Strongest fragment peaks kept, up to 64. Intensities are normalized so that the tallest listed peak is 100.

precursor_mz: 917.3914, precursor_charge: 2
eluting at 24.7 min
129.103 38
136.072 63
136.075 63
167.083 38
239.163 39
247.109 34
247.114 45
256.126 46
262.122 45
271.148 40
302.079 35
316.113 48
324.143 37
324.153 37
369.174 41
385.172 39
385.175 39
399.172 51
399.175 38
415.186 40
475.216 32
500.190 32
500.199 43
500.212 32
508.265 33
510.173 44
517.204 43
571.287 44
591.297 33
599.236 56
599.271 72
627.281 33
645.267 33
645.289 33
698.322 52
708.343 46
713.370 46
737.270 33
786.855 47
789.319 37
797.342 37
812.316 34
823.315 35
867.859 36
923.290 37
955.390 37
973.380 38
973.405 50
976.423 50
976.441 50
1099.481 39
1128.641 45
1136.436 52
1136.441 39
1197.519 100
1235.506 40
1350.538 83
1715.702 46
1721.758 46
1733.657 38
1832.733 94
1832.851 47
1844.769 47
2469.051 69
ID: VPSAEDVYDCQVEHWG, almost certain, 99%
Modified residues: none
Formula: C80H112N20O28S
Monoisotopic mass: 1832.7676 Da
Precursor error: +0.4 ppm
Explained intensity: 28%
Cleavages seen: 9 of 15
Protein: HLA class II histocompatibility antigen, DO alpha chain (HLA-DOA, P06340)
Residues: 180-195
Observed mass: 1832.768 Da
Assigned peaks:
ion	m/z
y2	262.122
y3	399.175
y5	627.281
y8	973.380
y9	1136.441
y10	1235.506
y11	1350.538
y15^2	867.859
b6	599.271
b7	698.322
b9	976.423
y8-H2O	955.390
internal-PSA	256.126
internal-AED	316.113
internal-PSAE	385.172
internal-PSAED	500.199
imm Y	136.075

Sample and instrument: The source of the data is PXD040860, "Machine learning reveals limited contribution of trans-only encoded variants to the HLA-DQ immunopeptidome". The sample was prepared from Homo sapiens. Experimental condition: run type: fraction series; strain: IHW09093; material: HLA-homozygous B lymphoblastoid cells; medium: RPMI with 15% fetal bovine serum and sodium pyruvate; extract: HLA-DQ-bound peptides (SPVL3 antibody affinity eluate); fraction: RP-HPLC fraction 23. Digestion protocol: none (no protease). What were the spectra measured on? TripleTOF 5600.